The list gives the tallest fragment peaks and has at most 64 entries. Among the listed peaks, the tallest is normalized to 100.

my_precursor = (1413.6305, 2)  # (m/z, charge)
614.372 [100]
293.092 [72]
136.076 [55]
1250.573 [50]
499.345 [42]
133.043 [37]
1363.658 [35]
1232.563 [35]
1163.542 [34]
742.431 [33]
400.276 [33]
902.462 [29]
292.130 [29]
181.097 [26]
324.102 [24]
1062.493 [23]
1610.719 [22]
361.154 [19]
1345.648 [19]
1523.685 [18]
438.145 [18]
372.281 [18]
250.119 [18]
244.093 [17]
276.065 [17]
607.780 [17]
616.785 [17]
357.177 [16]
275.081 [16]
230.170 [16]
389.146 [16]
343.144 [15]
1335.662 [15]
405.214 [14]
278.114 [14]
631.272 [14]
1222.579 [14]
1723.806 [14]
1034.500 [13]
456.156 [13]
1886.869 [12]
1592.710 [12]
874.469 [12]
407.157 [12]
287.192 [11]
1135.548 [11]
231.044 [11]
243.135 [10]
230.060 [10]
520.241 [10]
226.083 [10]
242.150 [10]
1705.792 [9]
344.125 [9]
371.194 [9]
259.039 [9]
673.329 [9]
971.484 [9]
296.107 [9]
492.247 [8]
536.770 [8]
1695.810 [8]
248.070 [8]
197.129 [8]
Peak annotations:
293.092 y2
456.156 y3
287.192 b1
400.276 b2
499.345 b3
614.372 b4
742.431 b5
902.462 b6
1062.493 b7
1163.542 b8
1250.573 b9
1363.658 b10
1523.685 b11
1610.719 b12
1723.806 b13
1886.869 b14
275.081 y2-H2O
276.065 y2-NH3
438.145 y3-H2O
1232.563 b9-H2O
1345.648 b10-H2O
1592.710 b12-H2O
1705.792 b13-H2O
372.281 a2
874.469 a6
1034.500 a7
1135.548 a8
1222.579 a9
1335.662 a10
1695.810 a13
230.060 int C[+57.0215]S-H2O
242.150 int QL
243.135 int LE
244.093 int DQ
248.070 int C[+57.0215]S
250.119 int NY-CO
278.114 int NY
292.130 int YQ
296.107 int YC[+57.0215]-CO
324.102 int YC[+57.0215]
343.144 int SIC[+57.0215]-H2O
357.177 int LEN
361.154 int SIC[+57.0215]
371.194 int QLE
389.146 int ENY-H2O
405.214 int LYQ
407.157 int ENY
492.247 int SLYQ
520.241 int LENY
133.043 immonium C(cam)
136.076 immonium Y
230.170 intact tag
Sequences that fit:
* [+229.1629]-GIVDQC[+57.0215]C[+57.0215]TSIC[+57.0215]SLYQLENYC[+57.0215]N - 0.99
PTMs: a TMT 6/10/11-plex tag on the N-terminus, carbamidomethylation on C6, carbamidomethylation on C7, carbamidomethylation on C11 and carbamidomethylation on C20
Formula: C114[13C]4H185N30[15N]O41S4
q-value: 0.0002
Neutral mass: 2825.246 Da
Residues whose order the peaks leave open: Q15-N18, C20-N21

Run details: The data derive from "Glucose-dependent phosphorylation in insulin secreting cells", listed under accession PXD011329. Species sampled: Rattus norvegicus. RIPA lysis, TCEP reduction, iodoacetamide alkylation, methanol/chloroform precipitation, trypsin/LysC digestion, TMT10plex labelling and pooling, TiO2 phosphopeptide enrichment; nano RP-LC MS/MS on an LTQ Orbitrap Elite with C18 PepMap columns. Conditions of this sample: strain: INS-1E; material: cell lysate; medium: Krebs-Ringer bicarbonate HEPES buffer; extract: TiO2 phosphopeptide-enriched; multiplexed conditions: high glucose 16.7 mM and low glucose 2.5 mM at 5, 30 and 60 min. The peptides come from proteins digested with trypsin. The experiment used LTQ Orbitrap Elite as its mass spectrometer.